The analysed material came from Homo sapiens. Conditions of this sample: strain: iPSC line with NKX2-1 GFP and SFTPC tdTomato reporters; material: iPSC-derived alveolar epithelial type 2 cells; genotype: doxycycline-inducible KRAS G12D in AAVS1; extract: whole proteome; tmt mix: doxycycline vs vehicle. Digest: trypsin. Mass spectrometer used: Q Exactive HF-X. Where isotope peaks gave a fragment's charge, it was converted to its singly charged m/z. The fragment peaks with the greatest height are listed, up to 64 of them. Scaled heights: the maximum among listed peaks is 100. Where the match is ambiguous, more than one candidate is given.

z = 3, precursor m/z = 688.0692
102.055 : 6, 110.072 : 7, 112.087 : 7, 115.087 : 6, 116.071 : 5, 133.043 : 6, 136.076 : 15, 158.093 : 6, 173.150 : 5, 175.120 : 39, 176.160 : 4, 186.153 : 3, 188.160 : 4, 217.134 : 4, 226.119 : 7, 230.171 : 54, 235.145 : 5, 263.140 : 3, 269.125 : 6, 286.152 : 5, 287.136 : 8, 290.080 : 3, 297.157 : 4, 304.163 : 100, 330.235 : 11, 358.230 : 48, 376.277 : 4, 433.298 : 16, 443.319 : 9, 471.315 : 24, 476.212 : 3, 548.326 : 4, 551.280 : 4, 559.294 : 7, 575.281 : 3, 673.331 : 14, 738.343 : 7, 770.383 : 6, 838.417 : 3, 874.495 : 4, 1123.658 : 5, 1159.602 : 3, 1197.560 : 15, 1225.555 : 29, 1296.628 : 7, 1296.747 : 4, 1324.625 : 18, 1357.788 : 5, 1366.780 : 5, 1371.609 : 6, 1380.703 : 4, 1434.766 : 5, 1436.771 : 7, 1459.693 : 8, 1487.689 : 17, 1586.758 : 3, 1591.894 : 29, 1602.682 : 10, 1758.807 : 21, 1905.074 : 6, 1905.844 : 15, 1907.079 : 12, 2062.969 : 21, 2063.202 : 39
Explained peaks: 376.277 -> y_1, 433.298 -> y_2, 548.326 -> y_3, 1123.658 -> y_6, 1366.780 -> y_9, 1591.894 -> y_11, 358.230 -> b_1, 471.315 -> b_2, 330.235 -> a_1, 443.319 -> a_2, 297.157 -> internal-PQA, 230.171 -> cleaved tag
Assignment: (+229.16)-QIPQATASMK(+229.16)DGK(+229.16) [almost certain, 99%]
PTMs: a TMT 6/10/11-plex tag on the N-terminus, a TMT 6/10/11-plex tag on K10 and a TMT 6/10/11-plex tag on K13 | Neutral mass: 2061.186 Da | Order taken from the database: P3-Q4, A5-A7, S8-K10